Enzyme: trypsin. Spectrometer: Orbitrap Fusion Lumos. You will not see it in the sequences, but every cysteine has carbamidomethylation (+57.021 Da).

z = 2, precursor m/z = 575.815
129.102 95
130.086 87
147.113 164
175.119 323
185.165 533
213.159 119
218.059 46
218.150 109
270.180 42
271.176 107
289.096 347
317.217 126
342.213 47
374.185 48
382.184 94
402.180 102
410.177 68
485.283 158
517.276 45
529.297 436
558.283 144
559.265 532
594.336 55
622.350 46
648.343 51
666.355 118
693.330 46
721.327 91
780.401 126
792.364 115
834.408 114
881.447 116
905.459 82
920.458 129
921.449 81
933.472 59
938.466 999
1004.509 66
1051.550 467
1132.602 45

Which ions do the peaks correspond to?
y1 = 147.11; y2 = 218.15; y3 = 317.22; y5 = 529.30; y6 = 666.36; y7 = 780.40; y8 = 881.45; y9 = 938.47; y10 = 1051.55; b2 = 213.16; b3 = 270.18; b8 = 834.41; b9 = 933.47; b10 = 1004.51; y1-H2O = 129.10; y1-NH3 = 130.09; y6-H2O = 648.34; y9-H2O = 920.46; y10-H2O(2+) = 517.28; a2 = 185.17; internal GTNH = 410.18

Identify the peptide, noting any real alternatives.
VLGTNHPDVAK 0.99

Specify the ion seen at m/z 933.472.
m/z 933.472: b9, the first 9 residues (VLGTNHPDV), charge 1+.

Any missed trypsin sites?
No.

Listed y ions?
y1, y2, y3, y5, y6, y7, y8, y9 and y10.